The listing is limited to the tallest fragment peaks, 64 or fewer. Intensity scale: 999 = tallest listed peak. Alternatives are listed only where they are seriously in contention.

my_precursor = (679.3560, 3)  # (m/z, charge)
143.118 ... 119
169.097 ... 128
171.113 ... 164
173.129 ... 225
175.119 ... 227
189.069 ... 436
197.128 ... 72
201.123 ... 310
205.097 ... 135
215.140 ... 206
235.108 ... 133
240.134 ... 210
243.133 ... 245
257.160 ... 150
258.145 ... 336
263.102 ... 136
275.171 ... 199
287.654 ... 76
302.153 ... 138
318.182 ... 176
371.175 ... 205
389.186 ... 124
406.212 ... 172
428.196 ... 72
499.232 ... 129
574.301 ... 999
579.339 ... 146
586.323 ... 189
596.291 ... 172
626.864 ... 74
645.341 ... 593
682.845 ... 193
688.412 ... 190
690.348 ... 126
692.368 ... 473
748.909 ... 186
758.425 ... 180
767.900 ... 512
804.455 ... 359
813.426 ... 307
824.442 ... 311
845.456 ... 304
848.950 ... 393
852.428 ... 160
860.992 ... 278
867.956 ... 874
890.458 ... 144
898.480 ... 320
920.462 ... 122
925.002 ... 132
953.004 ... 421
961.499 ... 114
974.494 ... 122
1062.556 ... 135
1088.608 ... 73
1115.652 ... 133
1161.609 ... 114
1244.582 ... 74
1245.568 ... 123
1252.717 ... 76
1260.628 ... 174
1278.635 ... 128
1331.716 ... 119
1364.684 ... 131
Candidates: unassigned
Measured neutral mass: 2035.046 Da

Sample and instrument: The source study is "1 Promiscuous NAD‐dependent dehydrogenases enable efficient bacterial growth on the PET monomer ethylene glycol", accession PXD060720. Species of origin: Paracoccus denitrificans SD1. Recorded for this sample: material: cells. Enzyme: trypsin. Recorded with HCD fragmentation (instrument: Orbitrap Exploris 480).